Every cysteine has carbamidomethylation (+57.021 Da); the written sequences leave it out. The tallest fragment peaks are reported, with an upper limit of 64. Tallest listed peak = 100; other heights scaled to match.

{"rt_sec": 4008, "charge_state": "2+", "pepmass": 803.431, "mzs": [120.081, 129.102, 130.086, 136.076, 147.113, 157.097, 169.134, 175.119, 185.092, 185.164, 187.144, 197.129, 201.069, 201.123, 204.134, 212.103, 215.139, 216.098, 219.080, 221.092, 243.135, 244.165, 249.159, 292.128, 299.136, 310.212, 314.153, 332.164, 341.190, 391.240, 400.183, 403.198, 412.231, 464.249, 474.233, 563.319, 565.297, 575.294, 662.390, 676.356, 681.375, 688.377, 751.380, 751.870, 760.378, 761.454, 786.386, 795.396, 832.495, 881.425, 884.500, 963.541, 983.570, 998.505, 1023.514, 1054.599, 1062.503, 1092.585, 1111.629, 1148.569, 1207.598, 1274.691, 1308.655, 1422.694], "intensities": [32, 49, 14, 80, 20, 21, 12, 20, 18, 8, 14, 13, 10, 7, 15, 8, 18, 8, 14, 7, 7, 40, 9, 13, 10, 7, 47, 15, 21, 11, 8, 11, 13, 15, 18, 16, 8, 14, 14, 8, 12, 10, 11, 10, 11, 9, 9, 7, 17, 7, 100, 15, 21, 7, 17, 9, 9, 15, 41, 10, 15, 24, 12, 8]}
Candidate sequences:
#1 MSLYGAVPVLYAHGK (strong)
Elemental formula: C75H116N18O19S | Monoisotopic mass: 1604.8385 Da | Share of listed intensity explained: 54% | Organism: Nasonia vitripennis | Precursor neutral mass: 1604.847 Da | Residues whose order the peaks leave open: M1-S2, P8-V9
Peak assignments: 129.102 = y1-H2O | 130.086 = y1-NH3 | 136.076 = imm Y | 147.113 = y1 | 169.134 = int VP-CO | 197.129 = int VP | 201.069 = b2-H2O | 201.123 = int SL | 204.134 = y2 | 219.080 = b2 | 221.092 = int YG | 292.128 = int YGA | 310.212 = int PVL | 314.153 = b3-H2O | 332.164 = b3 | 341.190 = y3 | 412.231 = y4 | 575.294 = y5 | 681.375 = int PVLYAH | 688.377 = y6 | 884.500 = y8 | 983.570 = y9 | 1054.599 = y10 | 1111.629 = y11 | 1274.691 = y12

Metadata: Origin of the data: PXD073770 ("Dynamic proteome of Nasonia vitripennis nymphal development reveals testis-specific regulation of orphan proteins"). The sample analysed here came from Nasonia vitripennis. enzyme=trypsin. Run on Q Exactive HF.